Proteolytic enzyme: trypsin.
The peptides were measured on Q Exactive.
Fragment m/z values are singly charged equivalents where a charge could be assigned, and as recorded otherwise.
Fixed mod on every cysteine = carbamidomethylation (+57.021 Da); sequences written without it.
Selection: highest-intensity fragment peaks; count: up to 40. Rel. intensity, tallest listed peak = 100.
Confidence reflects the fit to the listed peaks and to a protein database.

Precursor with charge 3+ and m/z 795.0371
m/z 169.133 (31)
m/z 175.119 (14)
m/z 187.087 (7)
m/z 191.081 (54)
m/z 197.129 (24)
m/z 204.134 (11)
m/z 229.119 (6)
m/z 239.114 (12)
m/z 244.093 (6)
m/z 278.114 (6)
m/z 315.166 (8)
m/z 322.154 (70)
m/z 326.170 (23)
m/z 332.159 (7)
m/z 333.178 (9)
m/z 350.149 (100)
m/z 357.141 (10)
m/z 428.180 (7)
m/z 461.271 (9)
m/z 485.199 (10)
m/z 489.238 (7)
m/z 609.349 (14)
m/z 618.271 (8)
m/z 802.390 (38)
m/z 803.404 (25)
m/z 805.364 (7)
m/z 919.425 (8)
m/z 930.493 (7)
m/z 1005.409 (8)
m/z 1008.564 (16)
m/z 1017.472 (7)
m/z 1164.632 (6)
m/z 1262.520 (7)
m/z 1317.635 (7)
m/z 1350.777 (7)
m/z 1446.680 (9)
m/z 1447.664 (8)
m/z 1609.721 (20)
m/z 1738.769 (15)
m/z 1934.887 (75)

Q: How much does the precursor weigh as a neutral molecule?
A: Multiplying (m/z − 1.00728) by 3 gives a neutral mass of 2382.089 Da.

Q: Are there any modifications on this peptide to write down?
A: None to report.

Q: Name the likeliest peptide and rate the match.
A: YWVPVEYEEEEKPEDKEGK
Confidence: 99%
Close rivals: none

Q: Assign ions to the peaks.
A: internal-VP-CO at 169.133, internal-VP at 197.129, y2 at 204.134, internal-VE at 229.119, y3-H2O at 315.166, a2 at 322.154, internal-PVE at 326.170, y3 at 333.178, b2 at 350.149, y4 at 461.271, internal-PVEY at 489.238, y7 at 802.390, y13++ at 805.364, y15++ at 919.425, y8 at 930.493, y17++ at 1017.472, y11 at 1317.635, y12 at 1446.680, y13 at 1609.721, y14 at 1738.769, y16 at 1934.887

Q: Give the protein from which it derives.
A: Protein flightless-1 homolog (Flii, Q5RKI5), residues 940 to 958.